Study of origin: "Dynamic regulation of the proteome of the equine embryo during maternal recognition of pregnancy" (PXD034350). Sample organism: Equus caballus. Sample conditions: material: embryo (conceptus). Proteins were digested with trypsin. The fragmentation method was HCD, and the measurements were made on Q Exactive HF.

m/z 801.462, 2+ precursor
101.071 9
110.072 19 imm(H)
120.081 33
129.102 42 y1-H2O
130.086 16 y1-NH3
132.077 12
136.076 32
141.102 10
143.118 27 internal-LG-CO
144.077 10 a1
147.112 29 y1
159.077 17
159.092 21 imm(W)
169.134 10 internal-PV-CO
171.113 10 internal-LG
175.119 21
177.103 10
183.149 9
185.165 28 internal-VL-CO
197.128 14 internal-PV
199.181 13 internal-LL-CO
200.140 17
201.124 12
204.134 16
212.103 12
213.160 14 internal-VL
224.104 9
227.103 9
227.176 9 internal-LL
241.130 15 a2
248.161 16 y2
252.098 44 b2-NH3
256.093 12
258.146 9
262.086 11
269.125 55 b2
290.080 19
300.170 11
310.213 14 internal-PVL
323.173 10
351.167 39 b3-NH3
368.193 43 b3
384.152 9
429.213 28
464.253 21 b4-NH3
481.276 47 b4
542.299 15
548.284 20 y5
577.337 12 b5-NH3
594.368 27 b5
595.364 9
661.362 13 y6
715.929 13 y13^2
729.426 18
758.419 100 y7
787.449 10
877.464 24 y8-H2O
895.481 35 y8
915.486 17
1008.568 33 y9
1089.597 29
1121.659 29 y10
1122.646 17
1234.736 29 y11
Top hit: [Carbamidomethyl]-NPVLLLHPLGGWTK [fair, 65%]; else anything else [speculative, 35%]
Precursor neutral mass: 1600.909 Da